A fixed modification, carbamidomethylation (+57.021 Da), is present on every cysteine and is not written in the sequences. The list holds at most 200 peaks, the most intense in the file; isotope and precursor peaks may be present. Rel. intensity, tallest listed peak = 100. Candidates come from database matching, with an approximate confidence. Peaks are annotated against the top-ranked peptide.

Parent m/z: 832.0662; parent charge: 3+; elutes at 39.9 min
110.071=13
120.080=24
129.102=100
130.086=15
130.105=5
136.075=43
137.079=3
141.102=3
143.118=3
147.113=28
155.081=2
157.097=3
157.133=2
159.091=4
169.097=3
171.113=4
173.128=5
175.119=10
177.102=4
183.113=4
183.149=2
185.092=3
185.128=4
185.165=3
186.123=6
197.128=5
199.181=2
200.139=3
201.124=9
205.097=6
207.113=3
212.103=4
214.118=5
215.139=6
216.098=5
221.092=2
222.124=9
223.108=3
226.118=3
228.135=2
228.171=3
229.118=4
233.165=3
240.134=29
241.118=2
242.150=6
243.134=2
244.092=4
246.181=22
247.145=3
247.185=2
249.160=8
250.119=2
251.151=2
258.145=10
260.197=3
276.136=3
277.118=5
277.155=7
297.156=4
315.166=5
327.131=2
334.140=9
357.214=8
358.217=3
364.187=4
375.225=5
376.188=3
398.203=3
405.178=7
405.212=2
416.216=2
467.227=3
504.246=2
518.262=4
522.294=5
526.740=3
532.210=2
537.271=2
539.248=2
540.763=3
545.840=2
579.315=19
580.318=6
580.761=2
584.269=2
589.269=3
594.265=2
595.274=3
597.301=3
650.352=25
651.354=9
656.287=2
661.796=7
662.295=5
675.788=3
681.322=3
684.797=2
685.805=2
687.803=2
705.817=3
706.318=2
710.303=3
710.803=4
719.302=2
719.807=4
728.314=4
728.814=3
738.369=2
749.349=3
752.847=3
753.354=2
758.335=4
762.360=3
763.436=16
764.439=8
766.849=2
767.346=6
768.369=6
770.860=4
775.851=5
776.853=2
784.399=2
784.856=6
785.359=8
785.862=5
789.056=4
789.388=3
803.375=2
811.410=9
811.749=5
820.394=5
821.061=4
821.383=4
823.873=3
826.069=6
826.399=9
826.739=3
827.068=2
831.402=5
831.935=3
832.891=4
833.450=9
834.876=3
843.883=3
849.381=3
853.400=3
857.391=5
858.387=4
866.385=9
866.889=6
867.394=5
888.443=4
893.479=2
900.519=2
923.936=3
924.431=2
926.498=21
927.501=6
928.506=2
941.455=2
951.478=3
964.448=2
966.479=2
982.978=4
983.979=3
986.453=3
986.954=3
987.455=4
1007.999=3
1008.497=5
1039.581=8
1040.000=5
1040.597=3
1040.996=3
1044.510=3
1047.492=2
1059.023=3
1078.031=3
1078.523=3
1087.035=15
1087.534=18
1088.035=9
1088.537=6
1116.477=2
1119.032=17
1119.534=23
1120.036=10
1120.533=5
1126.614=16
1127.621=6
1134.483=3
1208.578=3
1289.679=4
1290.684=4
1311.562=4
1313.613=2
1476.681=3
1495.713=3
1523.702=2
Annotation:
120.080 imm F
129.102 y1-H2O
130.086 y1-NH3
130.105 y1-H2O M+1
136.075 imm Y
137.079 imm Y M+1
147.113 y1
157.133 internal LA-CO
173.128 internal SL-CO
177.102 internal GF-CO
183.113 internal SL-H2O
185.128 internal LA
186.123 internal KG
201.124 internal SL
205.097 internal GF
216.098 internal TN
228.171 y2-H2O
229.118 internal EV
240.134 b2-H2O
241.118 b2-NH3
242.150 internal LAG
246.181 y2
247.185 y2 M+1
249.160 internal LY-CO
258.145 b2
276.136 internal AGF
277.118 internal FE
277.155 internal LY
297.156 b3-H2O
315.166 b3
334.140 internal GFE
357.214 y3-H2O
358.217 y3-H2O M+1
364.187 internal YSL
375.225 y3
376.188 internal FEV
398.203 b4-H2O
405.178 internal AGFE
405.212 internal YLAG
416.216 b4
522.294 y4
579.315 y5
580.318 y5 M+1
594.265 b11-H2O++
650.352 y6
651.354 y6 M+1
675.788 b12-H2O++
684.797 b12++
719.302 b13-H2O++
719.807 b13-NH3++
728.314 b13++
728.814 b13++ M+1
763.436 y7
764.439 y7 M+1
775.851 b14-H2O++
784.856 b14++
785.359 b14++ M+1
785.862 b14++ M+2
789.056 y21+++
789.388 y21+++ M+1
826.069 prec-H2O+++
826.399 prec-H2O+++ M+1
826.739 prec-H2O+++ M+2
827.068 prec-H2O+++ M+3
866.385 b15++
866.889 b15++ M+1
867.394 b15++ M+2
888.443 y15-NH3++
926.498 y8
927.501 y8 M+1
928.506 y8 M+2
982.978 y17++
1007.999 y18-CH4SO++
1008.497 y18-CH4SO++ M+1
1039.581 y9
1040.000 y18++
1087.035 y20-CH4SO++
1087.534 y20-CH4SO++ M+1
1088.035 y20-CH4SO++ M+2
1088.537 y20-CH4SO++ M+3
1116.477 b10-H2O
1119.032 y20++
1119.534 y20++ M+1
1120.036 y20++ M+2
1120.533 y20++ M+3
1126.614 y10
1127.621 y10 M+1
1134.483 b10
1289.679 y11
1290.684 y11 M+1
Best hit: EKGTNGDREM[Oxidation]AYSLYLAGFEVK
ID confidence: very strong, 99%
Modifications: oxidation on M10; Calculated monoisotopic mass: 2493.1846 Da; Error: -3.1 ppm; Cleavages seen: 17 of 21; Source protein: Phosphoribosylformylglycinamidine synthase (purL, A0A2G8IAN7); Residues whose order the peaks leave open: G6-M10

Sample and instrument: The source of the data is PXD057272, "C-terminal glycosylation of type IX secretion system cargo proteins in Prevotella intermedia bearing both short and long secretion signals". Organism(s): Prevotella intermedia ATCC 25611 = DSM 20706. Experimental condition: strain: ATCC 25611; medium: brain-heart infusion and tryptic soy broth with hemin, vitamin K and cysteine; time: 24 h growth. Enzyme used for proteolysis: trypsin. Note that the instrument was Orbitrap Fusion Lumos.